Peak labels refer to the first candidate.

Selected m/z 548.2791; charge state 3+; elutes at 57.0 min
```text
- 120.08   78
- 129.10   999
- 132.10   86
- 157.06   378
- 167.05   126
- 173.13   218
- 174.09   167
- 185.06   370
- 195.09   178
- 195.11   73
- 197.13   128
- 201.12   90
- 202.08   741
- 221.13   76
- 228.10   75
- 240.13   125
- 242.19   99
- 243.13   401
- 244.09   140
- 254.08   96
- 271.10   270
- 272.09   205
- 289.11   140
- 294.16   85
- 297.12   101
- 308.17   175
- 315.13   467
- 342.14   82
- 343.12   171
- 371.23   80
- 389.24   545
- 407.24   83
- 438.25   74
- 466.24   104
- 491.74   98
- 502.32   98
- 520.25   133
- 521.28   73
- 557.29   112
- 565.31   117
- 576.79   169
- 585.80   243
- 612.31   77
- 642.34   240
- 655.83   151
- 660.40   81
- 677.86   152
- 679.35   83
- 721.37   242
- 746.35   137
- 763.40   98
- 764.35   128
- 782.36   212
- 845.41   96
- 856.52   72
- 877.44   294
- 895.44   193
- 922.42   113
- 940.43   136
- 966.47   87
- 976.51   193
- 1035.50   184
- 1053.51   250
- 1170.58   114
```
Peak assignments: {"132.10": "y1", "174.09": "a2", "185.06": "b2-NH3", "195.09": "internal GH", "202.08": "b2", "242.19": "internal IK", "243.13": "y2-H2O", "271.10": "b3-H2O", "272.09": "b3-NH3", "289.11": "b3", "294.16": "internal GHV", "308.17": "internal LGH", "342.14": "b4-H2O", "343.12": "b4-NH3", "371.23": "y3-H2O", "389.24": "y3", "407.24": "internal LGHV", "502.32": "y4", "557.29": "y9 2+", "576.79": "y10-H2O 2+", "585.80": "y10 2+", "642.34": "y11 2+", "677.86": "y12 2+", "721.37": "y13 2+", "763.40": "y6", "877.44": "y7", "976.51": "y8"}
Sequence: SNSALGHVNC(+57.02)TIKEL (confidence 99%)
Formula: C68H115N21O24S | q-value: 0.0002 | Taxon: Homo sapiens | Measured neutral mass: 1641.815 Da

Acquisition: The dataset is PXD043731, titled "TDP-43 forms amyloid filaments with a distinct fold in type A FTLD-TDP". The sample is from Homo sapiens. Digestion was done with chymotrypsin. Spectra were recorded on Orbitrap Eclipse using HCD fragmentation.